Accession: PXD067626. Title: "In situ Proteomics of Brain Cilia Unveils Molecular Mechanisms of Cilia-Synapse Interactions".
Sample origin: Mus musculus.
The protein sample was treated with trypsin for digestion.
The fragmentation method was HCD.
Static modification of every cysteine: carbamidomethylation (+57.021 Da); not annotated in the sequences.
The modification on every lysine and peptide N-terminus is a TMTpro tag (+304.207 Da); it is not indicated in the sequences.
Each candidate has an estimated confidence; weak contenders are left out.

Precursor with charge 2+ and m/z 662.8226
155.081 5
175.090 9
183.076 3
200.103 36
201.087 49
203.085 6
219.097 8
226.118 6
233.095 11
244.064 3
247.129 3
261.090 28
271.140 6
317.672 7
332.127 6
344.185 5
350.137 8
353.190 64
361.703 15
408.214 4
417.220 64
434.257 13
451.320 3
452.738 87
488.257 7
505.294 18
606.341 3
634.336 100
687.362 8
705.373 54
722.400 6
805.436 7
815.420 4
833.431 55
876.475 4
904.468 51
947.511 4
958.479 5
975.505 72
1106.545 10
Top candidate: EAEAQAAMEA (confidence 99%)
PTMs: only the fixed ones | Formula: C48[13C]7H90N12[15N]2O21S | Theoretical neutral mass: 1323.6301 Da | Intensity explained: 67% | Backbone bonds with an ion: 8 of 9 | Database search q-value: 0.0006 | Taxon: Mus musculus | Observed mass: 1323.631 Da | Peptide ends: one end was not made by the enzyme | Stretches of unproven order: E9-A10
Interpreted peaks: 219.097 = y2, 350.137 = y3, 434.257 = b1, 505.294 = b2, 634.336 = b3, 705.373 = b4, 833.431 = b5, 904.468 = b6, 975.505 = b7, 1106.545 = b8, 201.087 = y2-H2O, 332.127 = y3-H2O, 687.362 = b4-H2O, 815.420 = b5-H2O, 958.479 = b7-NH3, 606.341 = a3, 805.436 = a5, 876.475 = a6, 947.511 = a7, 175.090 = int(AM-CO), 200.103 = int(AQ), 203.085 = int(AM), 233.095 = int(ME-CO), 261.090 = int(ME), 271.140 = int(AQA)